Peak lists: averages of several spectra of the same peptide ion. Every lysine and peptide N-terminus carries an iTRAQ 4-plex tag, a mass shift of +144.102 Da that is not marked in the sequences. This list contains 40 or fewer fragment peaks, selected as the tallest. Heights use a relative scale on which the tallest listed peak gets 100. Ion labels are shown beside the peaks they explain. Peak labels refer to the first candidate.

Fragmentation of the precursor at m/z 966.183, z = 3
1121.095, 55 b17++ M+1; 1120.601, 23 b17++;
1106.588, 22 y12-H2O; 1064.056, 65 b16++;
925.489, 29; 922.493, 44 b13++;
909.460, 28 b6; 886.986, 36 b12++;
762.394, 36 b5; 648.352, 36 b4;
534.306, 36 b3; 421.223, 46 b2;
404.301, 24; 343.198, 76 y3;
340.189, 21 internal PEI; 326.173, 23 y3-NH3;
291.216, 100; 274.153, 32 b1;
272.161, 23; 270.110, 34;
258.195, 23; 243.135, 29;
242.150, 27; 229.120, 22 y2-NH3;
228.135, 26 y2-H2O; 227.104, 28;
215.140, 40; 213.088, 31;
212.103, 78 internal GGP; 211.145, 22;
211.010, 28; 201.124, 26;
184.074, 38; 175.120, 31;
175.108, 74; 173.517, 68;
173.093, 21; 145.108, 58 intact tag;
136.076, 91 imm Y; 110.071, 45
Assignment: EFINNFSLYLDKAGPEILSGGPNL
Conf.: 90%
Other contenders: none close
Modified residues: only the fixed ones
Elemental formula: C128[13C]6H206N30[15N]2O39
Bonds covered: 11 of 23

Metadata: The sample derives from Plasmodium falciparum. Acquired with HCD fragmentation.